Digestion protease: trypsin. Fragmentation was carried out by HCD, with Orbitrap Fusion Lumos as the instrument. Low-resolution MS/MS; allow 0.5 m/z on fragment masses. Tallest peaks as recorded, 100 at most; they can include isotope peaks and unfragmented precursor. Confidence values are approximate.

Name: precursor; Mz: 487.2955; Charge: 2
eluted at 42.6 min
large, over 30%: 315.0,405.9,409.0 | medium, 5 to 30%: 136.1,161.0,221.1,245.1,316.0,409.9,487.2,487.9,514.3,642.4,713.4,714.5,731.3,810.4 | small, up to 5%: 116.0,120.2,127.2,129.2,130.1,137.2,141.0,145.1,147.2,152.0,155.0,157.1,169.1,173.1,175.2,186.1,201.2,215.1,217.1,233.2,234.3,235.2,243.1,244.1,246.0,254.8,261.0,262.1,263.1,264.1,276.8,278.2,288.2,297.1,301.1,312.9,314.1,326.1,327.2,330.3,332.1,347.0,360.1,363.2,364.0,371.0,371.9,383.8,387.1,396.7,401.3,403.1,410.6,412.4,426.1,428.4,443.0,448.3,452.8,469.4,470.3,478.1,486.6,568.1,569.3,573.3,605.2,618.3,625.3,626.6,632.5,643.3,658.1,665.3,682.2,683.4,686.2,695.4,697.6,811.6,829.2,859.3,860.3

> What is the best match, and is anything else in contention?
YPAQILLR (very strong)

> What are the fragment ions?
y1-H2O at 157.1 | y1 at 175.2 | b2-H2O at 243.1 | b2 at 261.0 | y2 at 288.2 | b3 at 332.1 | y3 at 401.3 | y7++ at 405.9 | y4 at 514.3 | b5 at 573.3 | y5 at 642.4 | y5 isotope at 643.3 | y6 at 713.4 | y6 isotope at 714.5 | y7 at 810.4 | y7 isotope at 811.6